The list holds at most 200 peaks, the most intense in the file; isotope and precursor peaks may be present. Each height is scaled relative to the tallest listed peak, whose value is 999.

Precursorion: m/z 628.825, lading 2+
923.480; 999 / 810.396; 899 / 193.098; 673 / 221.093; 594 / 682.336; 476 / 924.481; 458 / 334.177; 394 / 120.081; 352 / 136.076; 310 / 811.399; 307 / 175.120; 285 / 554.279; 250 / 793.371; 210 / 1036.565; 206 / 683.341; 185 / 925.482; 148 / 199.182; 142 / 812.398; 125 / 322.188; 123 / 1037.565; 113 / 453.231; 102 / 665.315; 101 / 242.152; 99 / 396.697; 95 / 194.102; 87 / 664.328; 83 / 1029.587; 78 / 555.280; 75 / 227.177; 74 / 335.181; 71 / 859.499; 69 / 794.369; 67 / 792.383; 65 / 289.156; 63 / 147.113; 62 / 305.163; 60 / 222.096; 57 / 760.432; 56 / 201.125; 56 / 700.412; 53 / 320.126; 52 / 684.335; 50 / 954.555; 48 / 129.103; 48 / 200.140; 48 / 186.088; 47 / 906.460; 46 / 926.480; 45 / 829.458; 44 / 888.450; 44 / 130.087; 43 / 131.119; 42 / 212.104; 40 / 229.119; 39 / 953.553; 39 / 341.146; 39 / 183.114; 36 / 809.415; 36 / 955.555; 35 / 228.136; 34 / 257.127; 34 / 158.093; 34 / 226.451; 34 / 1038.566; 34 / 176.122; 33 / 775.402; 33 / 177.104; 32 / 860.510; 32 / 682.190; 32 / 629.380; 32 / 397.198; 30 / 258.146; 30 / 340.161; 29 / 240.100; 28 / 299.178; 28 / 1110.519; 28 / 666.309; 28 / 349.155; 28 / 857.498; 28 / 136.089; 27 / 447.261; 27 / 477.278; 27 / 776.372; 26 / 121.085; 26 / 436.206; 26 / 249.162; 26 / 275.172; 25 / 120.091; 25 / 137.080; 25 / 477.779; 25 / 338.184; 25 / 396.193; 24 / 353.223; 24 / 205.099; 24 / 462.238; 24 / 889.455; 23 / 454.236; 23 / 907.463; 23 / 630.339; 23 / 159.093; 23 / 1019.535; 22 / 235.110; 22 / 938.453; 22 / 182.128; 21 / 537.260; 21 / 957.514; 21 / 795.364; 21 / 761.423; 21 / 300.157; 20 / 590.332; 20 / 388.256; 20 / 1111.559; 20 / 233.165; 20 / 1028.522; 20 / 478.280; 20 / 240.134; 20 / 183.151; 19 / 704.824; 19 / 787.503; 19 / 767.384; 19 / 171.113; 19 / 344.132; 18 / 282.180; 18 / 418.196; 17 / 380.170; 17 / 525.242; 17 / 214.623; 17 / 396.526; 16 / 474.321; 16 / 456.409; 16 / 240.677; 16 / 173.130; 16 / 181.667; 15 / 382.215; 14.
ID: GYILQQTMFR
Confidence: 0.99
Alternatives: none
Molecular formula: C57H89N15O15S
Monoisotopic mass: 1255.6383 Da
Intensity explained: 77%
Peak assignments: 120.081 (Imm-F); 121.085 (Imm-F M+1); 136.076 (Imm-Y); 137.080 (Imm-Y M+1); 158.093 (y1-NH3); 175.120 (y1); 176.122 (y1 M+1); 193.098 (a2); 194.102 (a2 M+1); 199.182 (internal-IL-CO); 221.093 (b2); 222.096 (b2 M+1); 227.177 (internal-IL); 242.152 (internal-LQ); 257.127 (internal-QQ); 305.163 (y2-NH3); 322.188 (y2); 334.177 (b3); 335.181 (b3 M+1); 396.697 (y6-H2O²⁺); 397.198 (y6-H2O²⁺ M+1); 436.206 (y3-NH3); 447.261 (b4); 453.231 (y3); 454.236 (y3 M+1); 554.279 (y4); 555.280 (y4 M+1); 664.328 (y5-H2O); 665.315 (y5-NH3); 682.336 (y5); 683.341 (y5 M+1); 792.383 (y6-H2O); 793.371 (y6-NH3); 794.369 (y6-NH3 M+1); 810.396 (y6); 811.399 (y6 M+1); 812.398 (y6 M+2); 906.460 (y7-NH3); 907.463 (y7-NH3 M+1); 923.480 (y7); 924.481 (y7 M+1); 925.482 (y7 M+2); 926.480 (y7 M+3); 1019.535 (y8-NH3); 1036.565 (y8); 1037.565 (y8 M+1); 1038.566 (y8 M+2)

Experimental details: Cleaved with trypsin. The experiment used HCD for fragmentation.